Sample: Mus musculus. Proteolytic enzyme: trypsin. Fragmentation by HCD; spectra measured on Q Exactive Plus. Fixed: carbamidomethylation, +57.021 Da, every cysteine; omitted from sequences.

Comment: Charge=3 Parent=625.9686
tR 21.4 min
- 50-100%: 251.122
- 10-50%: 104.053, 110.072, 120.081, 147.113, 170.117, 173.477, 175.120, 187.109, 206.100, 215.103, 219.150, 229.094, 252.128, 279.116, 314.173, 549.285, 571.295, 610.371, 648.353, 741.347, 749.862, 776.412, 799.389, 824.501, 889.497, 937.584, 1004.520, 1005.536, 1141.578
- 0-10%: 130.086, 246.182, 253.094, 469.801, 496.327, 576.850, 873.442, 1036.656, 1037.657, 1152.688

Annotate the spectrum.
175.12 -> y1 | 549.29 -> y3 | 648.35 -> y4 | 776.41 -> y5 | 889.50 -> y6 | 1004.52 -> y7 | 1141.58 -> y8 | 571.30 -> y8(2+) | 749.86 -> y11(2+) | 799.39 -> y12(2+) | 279.12 -> b2 | 741.35 -> y11-NH3(2+) | 251.12 -> a2 | 229.09 -> internal-NN | 253.09 -> internal-HD | 104.05 -> imm. M | 110.07 -> imm. H | 120.08 -> imm. F

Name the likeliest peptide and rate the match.
MFVNNEHDLQVCK(hib)R
Posterior probability: 0.90
Other candidates: none found

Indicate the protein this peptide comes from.
AP2-associated protein kinase 1 (Aak1, Q3UHJ0), residues 76 to 89.

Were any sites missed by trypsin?
There are none.